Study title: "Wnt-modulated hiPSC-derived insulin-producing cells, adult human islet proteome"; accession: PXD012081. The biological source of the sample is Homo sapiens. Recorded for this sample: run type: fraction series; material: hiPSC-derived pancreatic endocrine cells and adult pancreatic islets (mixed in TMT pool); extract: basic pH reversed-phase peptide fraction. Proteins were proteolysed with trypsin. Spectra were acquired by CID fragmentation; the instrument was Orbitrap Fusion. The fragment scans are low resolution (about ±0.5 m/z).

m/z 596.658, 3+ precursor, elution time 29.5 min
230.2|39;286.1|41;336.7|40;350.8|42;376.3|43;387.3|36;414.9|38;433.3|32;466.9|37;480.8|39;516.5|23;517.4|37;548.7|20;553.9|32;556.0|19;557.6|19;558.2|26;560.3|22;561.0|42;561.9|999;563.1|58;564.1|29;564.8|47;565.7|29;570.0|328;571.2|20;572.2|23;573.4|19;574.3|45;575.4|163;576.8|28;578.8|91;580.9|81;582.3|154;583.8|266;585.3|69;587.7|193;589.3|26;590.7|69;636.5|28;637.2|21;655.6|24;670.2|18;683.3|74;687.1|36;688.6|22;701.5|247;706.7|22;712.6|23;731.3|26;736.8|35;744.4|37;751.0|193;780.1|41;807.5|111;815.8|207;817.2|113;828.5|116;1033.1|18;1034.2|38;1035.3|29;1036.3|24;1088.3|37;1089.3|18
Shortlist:
#1 (tmt)-AGGREPYPGSAEVIR	0.99
PTMs: a TMT 6/10/11-plex tag on the N-terminus; Elemental formula: C75[13C]4H127N22[15N]O24; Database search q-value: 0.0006; Protein: Neurexin-1 (NRXN1, Q9ULB1); Precursor neutral mass: 1786.952 Da
Annotated peaks:
414.9	y8++
480.8	b7++
516.5	y4+
683.3	b5-NH3+
701.5	b12++
731.3	y7+
744.4	y14++
751.0	b13++
807.5	b14++
828.5	y8+